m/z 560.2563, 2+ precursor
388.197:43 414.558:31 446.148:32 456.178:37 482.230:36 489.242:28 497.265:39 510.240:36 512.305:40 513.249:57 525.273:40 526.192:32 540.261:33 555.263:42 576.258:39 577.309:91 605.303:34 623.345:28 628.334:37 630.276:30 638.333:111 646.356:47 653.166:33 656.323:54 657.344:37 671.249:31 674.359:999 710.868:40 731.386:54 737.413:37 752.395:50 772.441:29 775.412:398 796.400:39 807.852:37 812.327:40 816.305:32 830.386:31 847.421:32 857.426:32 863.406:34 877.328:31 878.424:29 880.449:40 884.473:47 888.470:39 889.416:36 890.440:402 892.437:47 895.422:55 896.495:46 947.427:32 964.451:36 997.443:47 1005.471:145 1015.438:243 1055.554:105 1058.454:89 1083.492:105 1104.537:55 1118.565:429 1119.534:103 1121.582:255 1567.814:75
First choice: NDDTPW[+31.9898]IAR
Reliability: fairly confident
Elemental formula: C47H70N14O18 | Monoisotopic mass: 1118.4993 Da | Precursor mass error: -1.1 ppm | Matched intensity: 38% | Backbone bonds with an ion: 5 of 8 | Protein: Guanylate-binding protein 6 (GBP6, Q6ZN66) | Position in protein: 587-595 | Neutral mass: 1118.498 Da | Residues the ladder does not order: W6-R9
Peak annotations:
y4: 577.31
y5: 674.36
y6: 775.41
y7: 890.44
y8: 1005.47
b4: 446.15
y5-NH3: 657.34

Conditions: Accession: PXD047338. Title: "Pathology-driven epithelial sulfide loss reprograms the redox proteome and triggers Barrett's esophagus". The biological source of the sample is Homo sapiens. Conditions of this sample: material: esophageal biopsy. The proteins were cleaved with trypsin. The spectra were recorded on timsTOF Pro 2.